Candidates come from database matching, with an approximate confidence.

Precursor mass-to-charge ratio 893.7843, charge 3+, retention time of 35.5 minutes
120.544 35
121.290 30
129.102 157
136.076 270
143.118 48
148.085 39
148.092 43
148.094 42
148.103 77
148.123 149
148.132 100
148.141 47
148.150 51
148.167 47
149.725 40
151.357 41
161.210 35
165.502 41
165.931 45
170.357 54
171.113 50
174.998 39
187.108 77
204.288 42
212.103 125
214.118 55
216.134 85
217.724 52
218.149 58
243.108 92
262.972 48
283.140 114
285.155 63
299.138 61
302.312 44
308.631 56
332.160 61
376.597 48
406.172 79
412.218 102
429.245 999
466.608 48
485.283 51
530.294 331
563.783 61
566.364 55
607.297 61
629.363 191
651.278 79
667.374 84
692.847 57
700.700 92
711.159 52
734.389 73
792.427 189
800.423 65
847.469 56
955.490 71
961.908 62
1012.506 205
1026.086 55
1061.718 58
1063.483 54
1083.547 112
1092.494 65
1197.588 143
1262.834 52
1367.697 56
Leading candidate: SKVKDQNYYSVAVNAGYYVTPNAK, 0.99
Modified residues: none | Share of listed intensity explained: 62% | Cleavages seen: 14 of 23 | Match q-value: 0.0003 | Protein: Protease 7 (ompT, P09169) | Protein's organism: Escherichia coli | Order taken from the database: S1-K2, V3-N7, A12-V13, P21-N22, A23-K24
Annotation:
  429.245 y4
  530.294 y5
  136.076 imm. Y
  1012.506 y9
  629.363 y6
  792.427 y7
  129.102 y1-H2O
  1197.588 y11
  212.103 internal PN
  283.140 internal PNA
  1083.547 y10
  412.218 y4-NH3
  243.108 internal QN
  216.134 b2
  406.172 internal QNY
  187.108 internal SV
  955.490 y8
  800.423 b7
  285.155 internal AVN
  563.783 b9(2+)
  607.297 b10(2+)
  218.149 y2
  1367.697 y13
  214.118 internal VN
  171.113 internal VA
  143.118 internal VA-CO

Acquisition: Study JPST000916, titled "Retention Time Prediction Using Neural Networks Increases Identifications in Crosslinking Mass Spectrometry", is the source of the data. Sample species: Escherichia coli. Sample details: material: Fanconi anaemia monoubiquitin ligase complex; extract: SCX fractionation; fraction: SCX 25 to 28. The enzyme used for digestion was trypsin. The data come from Q Exactive.